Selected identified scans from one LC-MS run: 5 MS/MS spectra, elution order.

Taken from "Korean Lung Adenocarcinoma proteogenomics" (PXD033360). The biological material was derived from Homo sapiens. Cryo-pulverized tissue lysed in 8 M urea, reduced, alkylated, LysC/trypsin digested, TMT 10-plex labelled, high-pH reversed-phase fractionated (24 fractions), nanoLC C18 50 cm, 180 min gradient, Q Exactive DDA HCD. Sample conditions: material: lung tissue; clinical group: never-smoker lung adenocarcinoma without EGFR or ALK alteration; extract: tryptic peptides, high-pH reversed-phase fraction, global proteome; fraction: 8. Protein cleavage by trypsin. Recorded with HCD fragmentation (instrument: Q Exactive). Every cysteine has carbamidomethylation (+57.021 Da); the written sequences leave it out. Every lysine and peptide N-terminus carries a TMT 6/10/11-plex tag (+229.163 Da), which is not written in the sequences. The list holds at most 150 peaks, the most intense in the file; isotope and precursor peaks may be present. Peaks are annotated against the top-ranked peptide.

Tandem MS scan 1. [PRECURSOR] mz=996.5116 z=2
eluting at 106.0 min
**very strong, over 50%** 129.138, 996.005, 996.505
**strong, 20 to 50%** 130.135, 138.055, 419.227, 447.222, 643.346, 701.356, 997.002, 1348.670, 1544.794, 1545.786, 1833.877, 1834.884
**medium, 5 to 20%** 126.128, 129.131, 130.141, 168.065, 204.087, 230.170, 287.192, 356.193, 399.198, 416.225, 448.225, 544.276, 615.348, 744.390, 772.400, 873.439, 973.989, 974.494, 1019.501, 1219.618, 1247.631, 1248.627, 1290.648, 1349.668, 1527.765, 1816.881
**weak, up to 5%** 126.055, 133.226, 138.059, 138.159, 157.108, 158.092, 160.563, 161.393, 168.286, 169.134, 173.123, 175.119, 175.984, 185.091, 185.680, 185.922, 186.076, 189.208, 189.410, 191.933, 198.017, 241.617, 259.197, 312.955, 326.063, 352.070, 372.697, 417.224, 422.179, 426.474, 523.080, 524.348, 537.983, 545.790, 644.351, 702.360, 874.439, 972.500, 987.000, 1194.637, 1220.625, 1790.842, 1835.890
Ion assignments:
  996.505 parent^2 isotope
  996.005 parent^2
  129.138 reporter ion
  447.222 b2
  419.227 a2
  997.002 parent^2 2nd isotope
  130.135 reporter ion
  1544.794 y16
  643.346 b4
  1348.670 y14
  1545.786 y16 isotope
  701.356 y7
  287.192 b1
  230.170 intact tag
  399.198 y4-NH3
  130.141 reporter ion
  744.390 b5
  416.225 y4
  129.131 reporter ion
  1219.618 b10
  1349.668 y14 isotope
  615.348 a4
  1247.631 y13
  544.276 b3
  1019.501 b8
  448.225 b2 isotope
  772.400 y8
  1290.648 b11
  1248.627 y13 isotope
  873.439 y9
  1527.765 y16-NH3
  126.128 reporter ion
  1816.881 b17
  702.360 y7 isotope
  1220.625 b10 isotope
  987.000 parent-H2O^2
  972.500 y10
  644.351 b4 isotope
  874.439 y9 isotope
  175.119 y1
  259.197 a1
  158.092 y1-NH3
  157.108 y1-H2O
  185.091 internal PS
Proposed peptides:
1. GCPVTSTSVTAPSTPSGR selected as M+1 (99%)
Modified residues: only the fixed ones
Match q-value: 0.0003
Taxon: Homo sapiens

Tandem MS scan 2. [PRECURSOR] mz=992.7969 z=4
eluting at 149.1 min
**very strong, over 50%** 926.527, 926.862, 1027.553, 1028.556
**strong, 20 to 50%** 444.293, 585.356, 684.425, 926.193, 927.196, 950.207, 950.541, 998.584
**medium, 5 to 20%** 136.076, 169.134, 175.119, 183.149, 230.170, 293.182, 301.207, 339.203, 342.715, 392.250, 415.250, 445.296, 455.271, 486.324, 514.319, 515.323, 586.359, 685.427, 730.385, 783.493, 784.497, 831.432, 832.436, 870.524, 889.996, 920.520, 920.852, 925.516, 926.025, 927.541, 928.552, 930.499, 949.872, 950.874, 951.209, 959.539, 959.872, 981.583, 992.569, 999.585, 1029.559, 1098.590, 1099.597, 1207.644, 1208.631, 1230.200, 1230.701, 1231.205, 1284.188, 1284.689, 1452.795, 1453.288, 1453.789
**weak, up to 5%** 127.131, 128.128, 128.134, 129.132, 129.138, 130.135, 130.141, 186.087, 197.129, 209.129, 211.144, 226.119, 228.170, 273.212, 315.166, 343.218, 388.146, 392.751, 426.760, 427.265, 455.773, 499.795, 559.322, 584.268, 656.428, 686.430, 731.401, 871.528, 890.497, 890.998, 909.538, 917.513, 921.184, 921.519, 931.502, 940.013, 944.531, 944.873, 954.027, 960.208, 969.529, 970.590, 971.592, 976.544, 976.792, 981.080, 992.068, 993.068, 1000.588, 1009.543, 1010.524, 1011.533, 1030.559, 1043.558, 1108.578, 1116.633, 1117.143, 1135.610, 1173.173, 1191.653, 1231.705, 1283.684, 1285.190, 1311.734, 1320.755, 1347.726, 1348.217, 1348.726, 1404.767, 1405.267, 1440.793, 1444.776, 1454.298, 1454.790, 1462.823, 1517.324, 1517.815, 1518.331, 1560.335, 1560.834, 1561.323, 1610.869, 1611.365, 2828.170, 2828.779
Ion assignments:
  1027.553 y10
  1028.556 y10 isotope
  684.425 b5
  444.293 y4
  585.356 b4
  998.584 b9
  514.319 b3
  1029.559 y10 2nd isotope
  783.493 b6
  685.427 b5 isotope
  999.585 b9 isotope
  415.250 b2
  831.432 y8
  1098.590 y11
  586.359 b4 isotope
  230.170 intact tag
  175.119 y1
  1230.701 b23^2 isotope
  339.203 internal PLQ
  445.296 y4 isotope
  486.324 a3
  1231.205 b23^2 2nd isotope
  930.499 y9
  870.524 b7
  784.497 b6 isotope
  301.207 b1
  832.436 y8 isotope
  1230.200 b23^2
  136.076 Y immonium
  169.134 internal PV-CO
  515.323 b3 isotope
  183.149 internal PL-CO
  730.385 y7
  1099.597 y11 isotope
  981.583 b18^2 isotope
  970.590 a9
  1010.524 y10-NH3
  1000.588 b9 2nd isotope
  211.144 internal PL
  981.080 b18^2
  656.428 a5
  129.132 reporter ion
  909.538 b8-H2O
  226.119 internal GAP
  129.138 reporter ion
  130.141 reporter ion
  127.131 reporter ion
  128.128 reporter ion
  584.268 internal PVTGND
  931.502 y9 isotope
  427.265 y4-NH3
  388.146 internal TGND
  273.212 a1
  1231.705 b23^2 3rd isotope
  186.087 internal QG
  1117.143 b21^2 isotope
  1011.533 y10-NH3 isotope
  1030.559 y10 3rd isotope
  871.528 b7 isotope
  197.129 internal PV
  128.134 reporter ion
  130.135 reporter ion
  1173.173 b22^2
  686.430 b5 2nd isotope
  1311.734 b24^2
  1116.633 b21^2
  971.592 a9 isotope
  559.322 y5
  1009.543 y10-H2O
  315.166 internal SIN
Proposed peptides:
1. ANVAVVSGAPLQGQLVARPSSINYM(ox)VAPVTGNDVGIR selected as M+2 (99%)
Modified residues: oxidation on M25
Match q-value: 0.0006
Taxon: Homo sapiens

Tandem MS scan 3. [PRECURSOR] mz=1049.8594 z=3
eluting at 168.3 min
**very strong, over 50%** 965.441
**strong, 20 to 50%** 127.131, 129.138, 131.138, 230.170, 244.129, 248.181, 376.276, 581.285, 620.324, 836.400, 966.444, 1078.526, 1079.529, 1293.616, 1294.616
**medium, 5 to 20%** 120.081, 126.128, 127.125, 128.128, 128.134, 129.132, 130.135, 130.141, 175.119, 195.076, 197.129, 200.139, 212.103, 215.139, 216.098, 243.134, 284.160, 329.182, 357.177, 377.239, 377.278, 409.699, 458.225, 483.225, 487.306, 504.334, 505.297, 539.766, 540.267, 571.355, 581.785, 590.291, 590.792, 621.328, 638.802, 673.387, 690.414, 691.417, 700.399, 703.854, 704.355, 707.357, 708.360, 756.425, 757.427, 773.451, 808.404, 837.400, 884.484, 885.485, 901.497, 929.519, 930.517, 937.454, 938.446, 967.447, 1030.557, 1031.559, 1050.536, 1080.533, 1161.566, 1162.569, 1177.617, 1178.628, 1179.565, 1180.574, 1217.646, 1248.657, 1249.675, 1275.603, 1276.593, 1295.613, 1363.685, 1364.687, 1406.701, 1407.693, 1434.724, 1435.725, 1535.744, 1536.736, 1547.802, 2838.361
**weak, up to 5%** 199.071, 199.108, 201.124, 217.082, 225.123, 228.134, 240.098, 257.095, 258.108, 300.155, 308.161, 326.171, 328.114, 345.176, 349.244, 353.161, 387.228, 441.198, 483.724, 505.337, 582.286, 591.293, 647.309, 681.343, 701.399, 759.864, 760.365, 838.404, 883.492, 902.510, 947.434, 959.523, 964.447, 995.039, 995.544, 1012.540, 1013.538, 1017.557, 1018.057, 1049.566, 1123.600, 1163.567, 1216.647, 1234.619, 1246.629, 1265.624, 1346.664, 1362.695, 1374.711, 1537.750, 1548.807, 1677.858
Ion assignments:
  965.441 b6
  966.444 b6 isotope
  376.276 y1
  836.400 b5
  230.170 intact tag
  1078.526 b7
  620.324 b3
  1293.616 b9
  127.131 reporter ion
  1079.529 b7 isotope
  131.138 reporter ion
  129.138 reporter ion
  1294.616 b9 isotope
  690.414 y3
  504.334 y2
  837.400 b5 isotope
  1030.557 y6-CH4SO
  128.128 reporter ion
  129.132 reporter ion
  707.357 b4
  130.141 reporter ion
  216.098 internal TN
  1179.565 b8
  1161.566 b8-H2O
  673.387 y3-NH3
  126.128 reporter ion
  128.134 reporter ion
  1363.685 y9-CH4SO
  505.297 b2
  621.328 b3 isotope
  1180.574 b8 isotope
  1177.617 y7-CH4SO
  130.135 reporter ion
  967.447 b6 2nd isotope
  377.239 b1
  1031.559 y6-CH4SO isotope
  1248.657 y8-CH4SO
  243.134 internal EI
  1434.724 y10-CH4SO
  1535.744 b11
  197.129 internal IT-H2O
  1435.725 y10-CH4SO isotope
  1162.569 b8-H2O isotope
  127.125 reporter ion
  1536.736 b11 isotope
  773.451 y4-CH4SO
  1364.687 y9-CH4SO isotope
  1406.701 b10
  487.306 y2-NH3
  1295.613 b9 2nd isotope
  691.417 y3 isotope
  1407.693 b10 isotope
  215.139 internal IT
  1275.603 b9-H2O
  1050.536 a7
  200.139 internal NI-CO
  1178.628 y7-CH4SO isotope
  120.081 F immonium
  377.278 y1 isotope
  1080.533 b7 2nd isotope
  708.360 b4 isotope
  808.404 a5
  329.182 internal ITN
  458.225 internal EITN
  1547.802 y11-CH4SO
  357.177 internal NIE
  228.134 internal NI
  199.071 internal SE-H2O
  300.155 internal LAD
  1548.807 y11-CH4SO isotope
  240.098 internal EQ-H2O
  838.404 b5 2nd isotope
  349.244 a1
  258.108 internal EQ
  505.337 y2 isotope
  225.123 internal EI-H2O
  1265.624 a9
  947.434 b6-H2O
  1537.750 b11 2nd isotope
  217.082 internal SE
  1163.567 b8-H2O 2nd isotope
Proposed peptides:
1. FQDSEEITNIELADAFEQM(ox)WQK selected as M+1 (90%)
Modified residues: oxidation on M19
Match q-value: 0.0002
Taxon: Homo sapiens

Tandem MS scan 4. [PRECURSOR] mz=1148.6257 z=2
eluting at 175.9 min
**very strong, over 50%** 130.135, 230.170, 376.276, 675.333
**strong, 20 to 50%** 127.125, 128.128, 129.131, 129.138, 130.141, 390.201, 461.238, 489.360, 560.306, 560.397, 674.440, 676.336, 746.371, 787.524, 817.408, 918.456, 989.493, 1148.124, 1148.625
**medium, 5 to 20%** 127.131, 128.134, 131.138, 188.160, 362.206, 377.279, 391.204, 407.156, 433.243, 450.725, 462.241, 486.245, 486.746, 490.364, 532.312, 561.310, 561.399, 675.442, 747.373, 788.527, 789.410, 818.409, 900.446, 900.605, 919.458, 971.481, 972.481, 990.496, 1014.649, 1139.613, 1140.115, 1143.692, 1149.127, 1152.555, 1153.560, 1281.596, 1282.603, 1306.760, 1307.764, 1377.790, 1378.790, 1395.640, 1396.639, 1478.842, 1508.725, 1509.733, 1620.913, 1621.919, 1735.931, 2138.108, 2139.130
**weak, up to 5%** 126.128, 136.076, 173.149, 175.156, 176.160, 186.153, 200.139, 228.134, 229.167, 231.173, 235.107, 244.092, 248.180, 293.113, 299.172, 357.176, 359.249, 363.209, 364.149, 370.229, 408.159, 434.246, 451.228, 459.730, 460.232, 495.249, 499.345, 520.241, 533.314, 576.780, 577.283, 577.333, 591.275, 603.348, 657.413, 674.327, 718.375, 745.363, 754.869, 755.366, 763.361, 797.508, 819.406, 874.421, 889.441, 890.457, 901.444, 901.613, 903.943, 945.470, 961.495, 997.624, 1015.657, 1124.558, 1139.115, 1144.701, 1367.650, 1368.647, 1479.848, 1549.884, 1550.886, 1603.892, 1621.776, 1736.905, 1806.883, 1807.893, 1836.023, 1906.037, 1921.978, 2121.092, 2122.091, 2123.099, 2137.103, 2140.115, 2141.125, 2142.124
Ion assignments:
  675.333 b4
  376.276 y1
  130.135 reporter ion
  230.170 intact tag
  461.238 b2
  1148.625 parent^2 isotope
  128.128 reporter ion
  390.201 b1
  746.371 b5
  817.408 b6
  129.131 reporter ion
  129.138 reporter ion
  560.306 b3
  489.360 y2
  674.440 y4
  1148.124 parent^2
  560.397 y3
  787.524 y5
  989.493 b8
  130.141 reporter ion
  676.336 b4 isotope
  918.456 b7
  127.125 reporter ion
  1395.640 b11
  127.131 reporter ion
  362.206 a1
  433.243 a2
  1152.555 b9
  818.409 b6 isotope
  1396.639 b11 isotope
  971.481 b8-H2O
  1149.127 parent^2 2nd isotope
  747.373 b5 isotope
  128.134 reporter ion
  1281.596 b10
  990.496 b8 isotope
  900.446 b7-H2O
  532.312 a3
  1014.649 y7
  1508.725 b12
  131.138 reporter ion
  919.458 b7 isotope
  788.527 y5 isotope
  1478.842 y11
  1377.790 y10
  1620.913 y13
  1143.692 y8
  1306.760 y9
  1509.733 b12 isotope
  462.241 b2 isotope
  675.442 y4 isotope
  1140.115 parent-NH3^2 isotope
  1735.931 y14
  377.279 y1 isotope
  1139.613 parent-NH3^2
  1282.603 b10 isotope
  1153.560 b9 isotope
  1307.764 y9 isotope
  900.605 y6
  789.410 a6
  1621.919 y13 isotope
  490.364 y2 isotope
  391.204 b1 isotope
  561.399 y3 isotope
  407.156 internal YEN
  972.481 b8-H2O isotope
  561.310 b3 isotope
  1378.790 y10 isotope
  136.076 Y immonium
  1549.884 y12
  901.444 b7-H2O isotope
  1479.848 y11 isotope
  293.113 internal YE
  1144.701 y8 isotope
  1550.886 y12 isotope
  126.128 reporter ion
  299.172 internal LNA
  890.457 a7
  1139.115 parent-H2O^2
  657.413 y4-NH3
  228.134 internal NI
  231.173 intact tag isotope
  1806.883 b15
  1603.892 y13-NH3
  359.249 y1-NH3
  1807.893 b15 isotope
  901.613 y6 isotope
  961.495 a8
  1015.657 y7 isotope
  235.107 internal AY
  434.246 a2 isotope
  718.375 a5
  819.406 b6 2nd isotope
  244.092 internal EN
  200.139 internal NI-CO
  1367.650 a11
  1124.558 a9
  520.241 internal YENI
  1368.647 a11 isotope
  363.209 a1 isotope
  997.624 y7-NH3
  364.149 internal AYE
  357.176 internal ENI
  1906.037 y16
  408.159 internal YEN isotope
  533.314 a3 isotope
Proposed peptides:
1. CAVDAATAYENILNAIK selected as M+1 (99%)
Modified residues: only the fixed ones
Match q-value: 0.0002
Taxon: Homo sapiens

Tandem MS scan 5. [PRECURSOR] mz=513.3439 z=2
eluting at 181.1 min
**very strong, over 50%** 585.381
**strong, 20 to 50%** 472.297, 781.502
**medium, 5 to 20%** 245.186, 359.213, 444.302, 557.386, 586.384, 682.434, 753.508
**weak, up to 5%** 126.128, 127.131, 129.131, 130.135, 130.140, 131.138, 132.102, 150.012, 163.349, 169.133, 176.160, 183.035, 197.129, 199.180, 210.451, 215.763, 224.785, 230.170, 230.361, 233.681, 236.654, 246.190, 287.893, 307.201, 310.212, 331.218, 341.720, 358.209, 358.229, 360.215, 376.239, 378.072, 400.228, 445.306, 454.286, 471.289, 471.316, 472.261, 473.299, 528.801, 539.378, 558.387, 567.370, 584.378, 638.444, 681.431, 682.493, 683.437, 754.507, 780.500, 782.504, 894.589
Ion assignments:
  585.381 b3
  472.297 b2
  781.502 b5
  359.213 b1
  682.434 b4
  586.384 b3 isotope
  753.508 a5
  444.302 a2
  245.186 y2
  557.386 a3
  230.170 intact tag
  132.102 y1
  782.504 b5 isotope
  169.133 internal PV-CO
  331.218 a1
  473.299 b2 isotope
  197.129 internal PV
  683.437 b4 isotope
  126.128 reporter ion
  130.135 reporter ion
  754.507 a5 isotope
  567.370 b3-H2O
  129.131 reporter ion
  360.215 b1 isotope
  558.387 a3 isotope
  445.306 a2 isotope
  310.212 internal LPV
  894.589 b6
  131.138 reporter ion
  454.286 b2-H2O
  127.131 reporter ion
  246.190 y2 isotope
  130.140 reporter ion
Proposed peptides:
1. ELLPVLI (99%)
Modified residues: only the fixed ones
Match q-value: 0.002
Taxon: Homo sapiens